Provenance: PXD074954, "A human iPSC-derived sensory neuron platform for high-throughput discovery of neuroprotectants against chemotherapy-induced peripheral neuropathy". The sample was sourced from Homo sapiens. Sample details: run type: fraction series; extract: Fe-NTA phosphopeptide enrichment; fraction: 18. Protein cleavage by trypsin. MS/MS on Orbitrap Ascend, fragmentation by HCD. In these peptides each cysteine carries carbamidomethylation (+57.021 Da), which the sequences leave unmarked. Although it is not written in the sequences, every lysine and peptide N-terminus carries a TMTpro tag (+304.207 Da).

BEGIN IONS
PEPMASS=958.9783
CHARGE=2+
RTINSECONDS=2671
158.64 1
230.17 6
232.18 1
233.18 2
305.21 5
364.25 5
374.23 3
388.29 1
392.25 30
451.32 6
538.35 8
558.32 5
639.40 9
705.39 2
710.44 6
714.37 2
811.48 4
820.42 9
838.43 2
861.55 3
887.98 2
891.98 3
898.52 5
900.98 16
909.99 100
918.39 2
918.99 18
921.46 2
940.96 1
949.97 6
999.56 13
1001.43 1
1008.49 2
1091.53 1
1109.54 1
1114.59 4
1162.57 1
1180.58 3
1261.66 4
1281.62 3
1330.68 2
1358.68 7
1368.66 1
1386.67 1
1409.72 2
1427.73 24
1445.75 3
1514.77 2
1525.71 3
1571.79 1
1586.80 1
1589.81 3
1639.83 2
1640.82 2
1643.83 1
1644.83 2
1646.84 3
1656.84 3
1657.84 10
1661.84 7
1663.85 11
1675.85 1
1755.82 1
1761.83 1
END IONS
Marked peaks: 451.32: y1, 538.35: y2, 639.40: y3, 710.44: y4, 811.48: y5, 898.52: y6, 999.56: y7, 1114.59: y8, 1261.66: y9, 1525.71: y11, 392.25: b1, 918.39: b5, 1330.68: y10-H3PO4, 1427.73: y11-H3PO4, 714.37: y11-H3PO4^2+, 558.32: b3-H3PO4, 705.39: b4-H3PO4, 820.42: b5-H3PO4, 921.46: b6-H3PO4, 1001.43: b6-H2O, 1008.49: b7-H3PO4, 1109.54: b8-H3PO4, 1180.58: b9-H3PO4, 1281.62: b10-H3PO4, 1368.66: b11-H3PO4, 364.25: a1, 909.99: prec-H3PO4^2+, 949.97: prec-H2O^2+, 305.21: whole tag
Hits: {"SPS[Phospho]FDTSTATSK": "99%"}
Modified residues: phosphorylation on S3
Formula: C67[13C]14H132N15[15N]4O31P
Theoretical neutral mass: 1915.9425 Da
Matched intensity: 68%
Bond coverage: 10 of 11
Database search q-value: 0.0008
Organism: Homo sapiens
Precursor neutral mass: 1915.942 Da